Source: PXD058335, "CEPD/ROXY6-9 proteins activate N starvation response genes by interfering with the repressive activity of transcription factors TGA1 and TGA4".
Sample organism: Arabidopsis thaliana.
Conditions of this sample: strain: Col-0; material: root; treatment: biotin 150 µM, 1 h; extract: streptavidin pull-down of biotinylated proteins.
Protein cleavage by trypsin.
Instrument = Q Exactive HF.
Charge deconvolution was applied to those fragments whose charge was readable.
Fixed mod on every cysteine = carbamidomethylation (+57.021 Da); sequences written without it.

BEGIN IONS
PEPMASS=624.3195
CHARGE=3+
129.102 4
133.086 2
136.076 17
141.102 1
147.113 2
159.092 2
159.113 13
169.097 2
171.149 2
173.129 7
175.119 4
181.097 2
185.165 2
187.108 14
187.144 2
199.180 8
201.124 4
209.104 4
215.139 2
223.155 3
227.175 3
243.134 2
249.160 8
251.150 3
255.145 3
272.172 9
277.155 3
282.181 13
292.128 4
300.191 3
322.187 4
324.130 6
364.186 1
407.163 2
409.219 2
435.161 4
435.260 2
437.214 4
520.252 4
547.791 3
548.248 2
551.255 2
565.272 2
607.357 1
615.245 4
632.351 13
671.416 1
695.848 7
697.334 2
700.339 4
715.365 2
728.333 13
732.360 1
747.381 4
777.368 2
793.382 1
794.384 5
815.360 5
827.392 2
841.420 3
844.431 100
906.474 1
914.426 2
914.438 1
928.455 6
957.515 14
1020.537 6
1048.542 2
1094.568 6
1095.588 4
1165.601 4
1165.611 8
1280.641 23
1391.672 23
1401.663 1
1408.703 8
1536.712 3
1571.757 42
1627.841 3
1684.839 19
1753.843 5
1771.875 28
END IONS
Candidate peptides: {"VSLYQDAHIPDNFVPR": "99%"}
PTMs: none | Chemical formula: C85H127N23O25 | Calculated monoisotopic mass: 1869.9373 Da | Share of listed intensity explained: 76% | Bond coverage: 13 of 15 | Residues the ladder does not order: N12-V14
Matched peaks:
ion	m/z
y1	175.119
y2	272.172
y5	632.351
y6	747.381
y7	844.431
y8	957.515
y9	1094.568
y9++	547.791
y10	1165.611
y11	1280.641
y12	1408.703
y13	1571.757
y14	1684.839
y15	1771.875
b2	187.108
b3	300.191
b7	777.368
b8	914.438
y2-NH3	255.145
y12-NH3	1391.672
y12-H2O++	695.848
b2-H2O	169.097
b3-H2O	282.181
a2	159.113
int SL-CO	173.129
int SL	201.124
int AH	209.104
int HI-CO	223.155
int LY-CO	249.160
int HI	251.150
int LY	277.155
int YQ	292.128
int AHI	322.187
int DAH	324.130
int SLY	364.186
int DAHI	437.214
imm(Y)	136.076